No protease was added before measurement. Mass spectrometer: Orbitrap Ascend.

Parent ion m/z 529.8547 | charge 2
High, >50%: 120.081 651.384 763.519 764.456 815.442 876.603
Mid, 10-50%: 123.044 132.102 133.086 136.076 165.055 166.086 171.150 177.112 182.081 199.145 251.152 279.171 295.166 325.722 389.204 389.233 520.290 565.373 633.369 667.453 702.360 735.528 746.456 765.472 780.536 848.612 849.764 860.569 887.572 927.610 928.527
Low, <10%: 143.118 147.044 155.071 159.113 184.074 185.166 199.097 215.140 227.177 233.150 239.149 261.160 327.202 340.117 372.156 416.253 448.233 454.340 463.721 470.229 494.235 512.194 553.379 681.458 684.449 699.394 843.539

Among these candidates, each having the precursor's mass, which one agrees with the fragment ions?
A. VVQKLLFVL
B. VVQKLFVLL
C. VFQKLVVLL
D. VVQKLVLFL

VVQKLVLFL, option D.

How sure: 0.98
Labelled peaks:
763.519 → b(7)-NH3
120.081 → imm F
780.536 → b(7)
279.171 → y(2)
171.150 → a(2)
860.569 → y(7)
667.453 → b(6)
199.145 → b(2)
132.102 → y(1)
927.610 → b(8)
327.202 → b(3)
843.539 → y(7)-NH3
261.160 → y(2)-H2O
454.340 → internal KLVL